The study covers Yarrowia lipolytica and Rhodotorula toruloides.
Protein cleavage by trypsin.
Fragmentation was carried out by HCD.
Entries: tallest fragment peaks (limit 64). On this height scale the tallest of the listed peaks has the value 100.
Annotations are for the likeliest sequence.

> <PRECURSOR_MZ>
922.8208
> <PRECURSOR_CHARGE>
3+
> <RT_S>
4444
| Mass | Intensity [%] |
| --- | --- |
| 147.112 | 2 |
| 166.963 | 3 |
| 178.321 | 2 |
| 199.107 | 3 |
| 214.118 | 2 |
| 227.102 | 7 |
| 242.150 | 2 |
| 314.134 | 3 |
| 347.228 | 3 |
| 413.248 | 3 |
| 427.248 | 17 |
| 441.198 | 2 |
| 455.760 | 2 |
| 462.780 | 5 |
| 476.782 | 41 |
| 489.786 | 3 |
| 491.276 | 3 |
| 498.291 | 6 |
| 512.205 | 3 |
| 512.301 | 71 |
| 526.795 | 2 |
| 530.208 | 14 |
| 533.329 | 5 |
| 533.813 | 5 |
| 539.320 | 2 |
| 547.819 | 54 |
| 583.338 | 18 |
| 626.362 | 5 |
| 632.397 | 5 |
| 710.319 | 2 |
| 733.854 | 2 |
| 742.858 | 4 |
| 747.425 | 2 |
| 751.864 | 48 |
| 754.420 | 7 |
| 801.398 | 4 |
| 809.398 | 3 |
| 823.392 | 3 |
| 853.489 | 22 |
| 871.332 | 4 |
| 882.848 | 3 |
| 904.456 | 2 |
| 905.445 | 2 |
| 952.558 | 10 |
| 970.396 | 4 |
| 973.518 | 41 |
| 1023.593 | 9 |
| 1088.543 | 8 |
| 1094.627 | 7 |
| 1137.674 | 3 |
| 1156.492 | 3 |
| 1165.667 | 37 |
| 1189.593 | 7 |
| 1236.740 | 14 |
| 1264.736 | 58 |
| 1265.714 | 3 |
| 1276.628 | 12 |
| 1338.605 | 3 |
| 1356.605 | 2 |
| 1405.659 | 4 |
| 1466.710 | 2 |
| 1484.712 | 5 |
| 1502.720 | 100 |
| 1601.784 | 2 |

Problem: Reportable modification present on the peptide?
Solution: The answer is no.

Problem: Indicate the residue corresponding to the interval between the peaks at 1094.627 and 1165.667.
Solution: Measured gap 71.040 versus residue mass 71.037: a match to alanine (A).

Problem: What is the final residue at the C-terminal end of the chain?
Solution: Residue: lysine (K).

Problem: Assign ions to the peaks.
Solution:
mz,ion
147.11,y1 +K
347.23,y3 +TV
533.33,y5 +SV
632.40,y6 +V
747.43,y7 +D
973.52,y9 +PE
1088.54,y10 +D
1189.59,y11 +T
1276.63,y12 +S
1405.66,y13 +E
1502.72,y14 +P
751.86,y14 2+
1601.78,y15 +V
801.40,y15 2+
626.36,b5
754.42,b6 +Q
853.49,b7 +V
427.25,b7 2+
952.56,b8 +V
476.78,b8 2+
1023.59,b9 +A
512.30,b9 2+
1094.63,b10 +A
547.82,b10 2+
1165.67,b11 +A
583.34,b11 2+
1264.74,b12 +V
1484.71,y14-H2O
742.86,y14-H2O 2+
1137.67,a11
1236.74,a12
199.11,internal PE-CO
214.12,internal AAA
227.10,internal PE
242.15,internal QL
314.13,internal PES
441.20,internal PEDV
530.21,internal PESTD

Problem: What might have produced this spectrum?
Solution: RQLIDQVVAAAVPESTDPEDVSVTVK [99%]

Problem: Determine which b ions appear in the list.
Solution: b5, b6, b7, b8, b9, b10, b11 and b12.